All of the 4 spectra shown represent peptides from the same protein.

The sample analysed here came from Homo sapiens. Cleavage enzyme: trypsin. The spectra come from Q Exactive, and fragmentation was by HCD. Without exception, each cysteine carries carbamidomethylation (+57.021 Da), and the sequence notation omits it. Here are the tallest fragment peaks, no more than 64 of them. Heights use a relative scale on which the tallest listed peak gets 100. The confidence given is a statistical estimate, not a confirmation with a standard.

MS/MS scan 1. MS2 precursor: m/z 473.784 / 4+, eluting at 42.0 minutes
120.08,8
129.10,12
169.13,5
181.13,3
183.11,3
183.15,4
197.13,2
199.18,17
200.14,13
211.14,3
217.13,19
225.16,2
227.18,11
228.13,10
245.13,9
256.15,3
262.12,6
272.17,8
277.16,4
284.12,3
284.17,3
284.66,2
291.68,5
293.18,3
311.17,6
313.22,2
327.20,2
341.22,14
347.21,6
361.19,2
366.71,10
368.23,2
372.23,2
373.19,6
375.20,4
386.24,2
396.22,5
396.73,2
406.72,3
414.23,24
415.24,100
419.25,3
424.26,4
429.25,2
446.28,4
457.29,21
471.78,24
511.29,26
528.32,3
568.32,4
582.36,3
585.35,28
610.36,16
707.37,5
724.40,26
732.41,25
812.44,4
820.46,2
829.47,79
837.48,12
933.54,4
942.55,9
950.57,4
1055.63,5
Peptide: KVGEPVNLLIPFQGKPR [0.99]
What each peak is: {"y2": 272.17, "y4": 457.29, "y5": 585.35, "y5²⁺": 293.18, "y6": 732.41, "y6²⁺": 366.71, "y7": 829.47, "y7²⁺": 415.24, "y7³⁺": 277.16, "y8": 942.55, "y8²⁺": 471.78, "y9": 1055.63, "y9²⁺": 528.32, "b4": 414.23, "b5": 511.29, "b5²⁺": 256.15, "b6": 610.36, "b7": 724.40, "b8": 837.48, "b8²⁺": 419.25, "b9": 950.57, "y5-NH3": 568.32, "y5-NH3²⁺": 284.66, "y7-NH3": 812.44, "y7-NH3²⁺": 406.72, "b2-NH3": 211.14, "b4-H2O": 396.22, "b7-NH3": 707.37, "b8-NH3": 820.46, "b9-NH3": 933.54, "a4": 386.24, "a6": 582.36, "int(PV-CO)": 169.13, "int(PV)": 197.13, "int(LL-CO)": 199.18, "int(NL-CO)": 200.14, "int(PF-CO)": 217.13, "int(LL)": 227.18, "int(NL)": 228.13, "int(PF)": 245.13, "int(GEP)": 284.12, "int(PVN)": 311.17, "int(VNL)": 327.20, "int(NLL)": 341.22, "int(PFQ)": 373.19, "int(PVNL)": 424.26, "imm. F": 120.08}

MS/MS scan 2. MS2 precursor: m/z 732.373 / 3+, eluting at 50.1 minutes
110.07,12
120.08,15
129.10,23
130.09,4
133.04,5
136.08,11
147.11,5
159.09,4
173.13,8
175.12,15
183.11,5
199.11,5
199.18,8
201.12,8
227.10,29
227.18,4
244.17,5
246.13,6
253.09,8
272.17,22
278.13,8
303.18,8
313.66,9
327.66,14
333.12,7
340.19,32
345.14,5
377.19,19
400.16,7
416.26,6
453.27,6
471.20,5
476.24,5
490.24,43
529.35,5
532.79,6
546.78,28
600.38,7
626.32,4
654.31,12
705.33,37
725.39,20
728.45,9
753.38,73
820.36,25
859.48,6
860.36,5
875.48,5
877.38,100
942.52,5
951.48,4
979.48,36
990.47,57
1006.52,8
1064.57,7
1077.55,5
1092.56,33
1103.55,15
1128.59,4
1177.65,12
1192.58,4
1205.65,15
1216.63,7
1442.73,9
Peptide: RTHCVVPELIIGN[Deamidated]GYYFR [0.99]
What each peak is: {"y1": 175.12, "y5": 705.33, "y6": 820.36, "y7": 877.38, "y8": 990.47, "y9": 1103.55, "y10": 1216.63, "y12": 1442.73, "b4²⁺": 278.13, "b5": 654.31, "b5²⁺": 327.66, "b6": 753.38, "b6²⁺": 377.19, "b8": 979.48, "b8²⁺": 490.24, "b9": 1092.56, "b9²⁺": 546.78, "b10": 1205.65, "y7-NH3": 860.36, "a5": 626.32, "a6": 725.39, "a8": 951.48, "a9": 1064.57, "a10": 1177.65, "int(PE-CO)": 199.11, "int(LI-CO)": 199.18, "int(PE)": 227.10, "int(LI)": 227.18, "int(PEL)": 340.19, "int(PELI)": 453.27, "imm. H": 110.07, "imm. F": 120.08, "imm. C(cam)": 133.04, "imm. Y": 136.08}

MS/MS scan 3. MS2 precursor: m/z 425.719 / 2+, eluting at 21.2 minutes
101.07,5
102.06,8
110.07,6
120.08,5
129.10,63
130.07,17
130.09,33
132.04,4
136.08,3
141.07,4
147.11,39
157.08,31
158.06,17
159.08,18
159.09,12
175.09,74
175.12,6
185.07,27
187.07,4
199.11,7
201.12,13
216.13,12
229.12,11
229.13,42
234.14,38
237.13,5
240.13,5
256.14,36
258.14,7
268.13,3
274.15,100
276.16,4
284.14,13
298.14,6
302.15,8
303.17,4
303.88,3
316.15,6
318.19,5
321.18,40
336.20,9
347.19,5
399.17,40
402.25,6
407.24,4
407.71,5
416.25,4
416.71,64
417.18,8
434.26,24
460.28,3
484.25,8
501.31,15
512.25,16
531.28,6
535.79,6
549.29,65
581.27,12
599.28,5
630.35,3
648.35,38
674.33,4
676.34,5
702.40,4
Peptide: W[Oxidation]VDLSSK [0.90]
What each peak is: {"y1": 147.11, "y2": 234.14, "y3": 321.18, "y4": 434.26, "y5": 549.29, "y6": 648.35, "b2": 302.15, "b3": 417.18, "y1-H2O": 129.10, "y1-NH3": 130.09, "y2-H2O": 216.13, "y3-H2O": 303.17, "y4-H2O": 416.25, "y5-H2O": 531.28, "y6-H2O": 630.35, "b2-H2O": 284.14, "b3-H2O": 399.17, "b4-H2O": 512.25, "b5-H2O": 599.28, "a1": 175.09, "a2": 274.15, "p-H2O²⁺": 416.71, "int(LS)": 201.12, "int(DL)": 229.12, "int(DLS-H2O)": 298.14, "int(DLS)": 316.15, "imm. W": 159.09}

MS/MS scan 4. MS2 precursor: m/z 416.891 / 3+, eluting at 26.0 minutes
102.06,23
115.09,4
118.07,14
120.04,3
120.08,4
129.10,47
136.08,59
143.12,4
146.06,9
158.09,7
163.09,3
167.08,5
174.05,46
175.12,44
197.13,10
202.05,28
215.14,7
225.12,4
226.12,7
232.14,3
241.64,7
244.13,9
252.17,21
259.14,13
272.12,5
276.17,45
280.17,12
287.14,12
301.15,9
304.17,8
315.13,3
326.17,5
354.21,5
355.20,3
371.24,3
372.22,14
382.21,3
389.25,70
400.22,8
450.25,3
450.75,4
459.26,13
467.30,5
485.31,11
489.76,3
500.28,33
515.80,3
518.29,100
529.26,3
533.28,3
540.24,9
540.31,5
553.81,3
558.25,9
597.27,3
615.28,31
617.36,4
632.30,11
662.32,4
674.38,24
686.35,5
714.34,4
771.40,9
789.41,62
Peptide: W[Dioxidation]LKDGVELTR [0.90]
What each peak is: {"y1": 175.12, "y2": 276.17, "y3": 389.25, "y4": 518.29, "y5": 617.36, "y6": 674.38, "y7": 789.41, "y8²⁺": 459.26, "y9²⁺": 515.80, "b5": 632.30, "y1-NH3": 158.09, "y2-NH3": 259.14, "y3-H2O": 371.24, "y3-NH3": 372.22, "y4-H2O": 500.28, "y7-H2O": 771.40, "y8-H2O²⁺": 450.25, "y8-NH3²⁺": 450.75, "b4-NH3": 558.25, "b5-NH3": 615.28, "b6-NH3": 714.34, "b9-NH3²⁺": 529.26, "a2": 304.17, "int(LT-H2O)": 197.13, "int(LT)": 215.14, "int(KD)": 244.13, "int(DGV)": 272.12, "int(KDG)": 301.15, "int(KDGV)": 400.22, "imm. E": 102.06}

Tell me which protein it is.
Myosin-binding protein C, cardiac-type (MYBPC3, Q14896).

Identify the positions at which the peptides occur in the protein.
WVDLSSK (196-202), WLKDGVELTR (486-495), KVGEPVNLLIPFQGKPR (986-1002), RTHCVVPELIIGNGYYFR (1121-1138).

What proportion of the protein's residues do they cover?
Coverage 4% (52/1274 residues).